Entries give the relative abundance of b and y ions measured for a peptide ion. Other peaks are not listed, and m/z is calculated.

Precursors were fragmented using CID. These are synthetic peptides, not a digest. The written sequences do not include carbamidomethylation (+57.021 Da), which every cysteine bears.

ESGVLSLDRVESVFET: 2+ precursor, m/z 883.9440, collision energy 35
249.108;20 (y2), 396.177;210 (y3), 486.256;30 (b5), 495.245;30 (y4), 582.277;110 (y5)
593.309;10 (b11++), 636.825;40 (b12++), 686.372;150 (b7), 711.320;100 (y6), 747.396;10 (y13++)
759.894;260 (b14++), 775.907;170 (y14++), 801.399;70 (b8), 810.388;120 (y7), 819.423;20 (y15++)
824.415;659 (b15++), 957.500;60 (b9), 966.489;40 (y8), 1056.568;230 (b10), 1081.516;70 (y9)
1185.611;460 (b11), 1194.600;40 (y10), 1272.643;130 (b12), 1281.632;100 (y11), 1371.711;999 (b13)
1394.716;60 (y12), 1518.780;160 (b14), 1550.806;40 (y14)

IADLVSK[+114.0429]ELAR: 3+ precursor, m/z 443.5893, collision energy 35
175.119;60 (y1), 185.128;180 (b2), 244.645;20 (y4++), 246.156;160 (y2), 300.155;100 (b3)
359.240;310 (y3), 365.714;110 (y5++), 409.230;470 (y6++), 413.239;80 (b4), 421.243;60 (b7++)
458.764;140 (y7++), 485.764;40 (b8++), 488.283;290 (y4), 512.308;110 (b5), 515.306;170 (y8++)
542.306;40 (b9++), 572.820;739 (y9++), 599.340;100 (b6), 608.338;999 (y10++), 730.421;40 (y5)
817.453;90 (y6), 916.521;20 (y7), 970.520;30 (b8)

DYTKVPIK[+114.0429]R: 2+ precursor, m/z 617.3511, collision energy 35
279.098;30 (b2), 380.145;80 (b3), 417.257;10 (y2), 427.782;60 (y6++), 478.306;100 (y7++)
508.240;70 (b4), 530.341;10 (y3), 559.838;280 (y8++), 607.309;250 (b5), 627.394;999 (y4)
726.462;370 (y5), 854.557;70 (y6), 955.605;30 (y7), 1059.583;20 (b8)

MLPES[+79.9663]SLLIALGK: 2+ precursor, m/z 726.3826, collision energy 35
317.218;20 (y3), 388.255;70 (y4), 501.340;30 (y5), 555.794;140 (y10++), 604.320;999 (y11++)
614.424;30 (y6), 660.862;30 (y12++), 814.540;10 (y8), 951.426;10 (b8), 981.538;10 (y9)
1064.510;30 (b9), 1135.547;10 (b10), 1207.633;60 (y11), 1248.631;20 (b11)

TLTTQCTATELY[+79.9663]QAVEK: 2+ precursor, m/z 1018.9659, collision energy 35
316.187;10 (b3), 375.224;70 (y3), 417.234;30 (b4), 446.261;140 (y4), 530.242;20 (y8++)
545.293;90 (b5), 574.320;160 (y5), 580.765;40 (y9++), 616.284;90 (y10++), 666.808;60 (y11++)
705.324;60 (b6), 746.823;90 (y12++), 806.371;120 (b7), 810.852;130 (y13++), 817.349;639 (y6)
861.376;450 (y14++), 877.408;130 (b8), 911.900;909 (y15++), 930.433;500 (y7), 968.442;80 (y16++)
978.456;290 (b9), 1059.476;70 (y8), 1107.499;130 (b10), 1160.523;999 (y9), 1220.583;120 (b11)
1231.561;559 (y10), 1332.608;599 (y11), 1463.612;140 (b12), 1492.639;340 (y12), 1591.671;70 (b13)
1620.698;30 (y13), 1662.708;90 (b14), 1721.745;30 (y14), 1761.776;120 (b15), 1822.793;20 (y15)
1890.819;40 (b16)

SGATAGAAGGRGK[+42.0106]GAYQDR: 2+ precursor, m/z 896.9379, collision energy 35
290.146;20 (y2), 317.146;10 (b4), 388.183;10 (b5), 418.204;40 (y3), 516.241;20 (b7)
542.778;20 (b13++), 546.781;30 (y9++), 575.292;30 (y10++), 581.268;90 (y4), 587.278;20 (b8)
603.802;50 (y11++), 639.321;50 (y12++), 644.300;20 (b9), 652.305;70 (y5), 674.839;40 (y13++)
701.321;10 (b10), 703.350;80 (y14++), 709.326;200 (y6), 738.869;90 (y15++), 789.393;50 (y16++)
824.911;100 (y17++), 853.422;30 (y18++), 857.422;270 (b11), 879.432;290 (y7), 914.444;40 (b12)
936.453;460 (y8), 1084.549;140 (b13), 1141.571;60 (b14), 1212.608;120 (b15), 1348.672;20 (y13)
1375.671;100 (b16), 1503.730;60 (b17), 1618.757;999 (b18)